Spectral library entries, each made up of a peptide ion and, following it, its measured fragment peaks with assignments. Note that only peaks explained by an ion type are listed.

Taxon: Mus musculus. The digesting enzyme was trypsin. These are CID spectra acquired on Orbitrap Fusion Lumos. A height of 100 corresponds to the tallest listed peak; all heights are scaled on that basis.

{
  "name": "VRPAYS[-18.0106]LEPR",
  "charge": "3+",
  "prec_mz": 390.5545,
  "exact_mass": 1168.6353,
  "masses": [175.120,239.151,256.178,272.173,292.165,294.170,328.681,383.206,384.551,385.223,401.216,424.268,449.744,457.742,514.299,583.321,587.332,643.309,769.438],
  "heights": [8,8,9,100,17,12,13,12,37,40,59,15,49,13,6,14,10,5,7],
  "annotation": ["y1","b2-NH3","b2","y2","y5++","b5++","b6++","y3-H2O","p-H2O+++","b7++","y3","b4","b8++","y8++","y4","y5","b5","internal-PAYS[-18.0106]LE","b7"]
}
Match confidence: 0.90